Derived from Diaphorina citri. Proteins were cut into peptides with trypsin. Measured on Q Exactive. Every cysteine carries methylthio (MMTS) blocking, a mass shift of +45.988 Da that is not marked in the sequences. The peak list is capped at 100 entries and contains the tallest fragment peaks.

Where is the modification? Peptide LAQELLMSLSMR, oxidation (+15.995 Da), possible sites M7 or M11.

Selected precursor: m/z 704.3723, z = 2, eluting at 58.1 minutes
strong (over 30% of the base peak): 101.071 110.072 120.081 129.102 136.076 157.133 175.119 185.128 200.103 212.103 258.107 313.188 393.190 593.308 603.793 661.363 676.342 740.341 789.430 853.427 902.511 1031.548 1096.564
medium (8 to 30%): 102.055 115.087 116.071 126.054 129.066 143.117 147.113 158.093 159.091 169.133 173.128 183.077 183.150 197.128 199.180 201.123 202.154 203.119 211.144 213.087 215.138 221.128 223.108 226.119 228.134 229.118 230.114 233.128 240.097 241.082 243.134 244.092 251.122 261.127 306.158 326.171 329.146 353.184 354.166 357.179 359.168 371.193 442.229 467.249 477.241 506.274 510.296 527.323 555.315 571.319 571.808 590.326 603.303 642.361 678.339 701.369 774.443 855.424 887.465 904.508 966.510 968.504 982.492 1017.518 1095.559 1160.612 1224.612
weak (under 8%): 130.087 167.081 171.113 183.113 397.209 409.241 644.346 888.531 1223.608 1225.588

Judged by y2 at 306.158, y3 at 393.190 and y5 at 593.308, the fit is to M7 and not to M11. The peptide is LAQELLM[+15.9949]SLSMR, with the modification on M7.

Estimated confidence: high
Fragment ions: immonium Q = 101.071; immonium E = 102.055; a2 = 157.133; y1-17 = 158.093; y1 = 175.119; b2 = 185.128; y2 = 306.158; b3 = 313.188; AQE internal = 329.146; QEL-18 internal = 353.184; QEL internal = 371.193; y3 = 393.190; b4 = 442.229; y4 = 506.274; b5 = 555.315; y5 = 593.308; y10-18^2 = 603.303; y10-17^2 = 603.793; y6-64 = 676.342; y6 = 740.341; y7-64 = 789.430; y7 = 853.427; y8-64 = 902.511; y8 = 966.510; y9-64 = 1031.548; y9 = 1095.559; y9 iso1 = 1096.564; y10 = 1223.608; y10 iso1 = 1224.612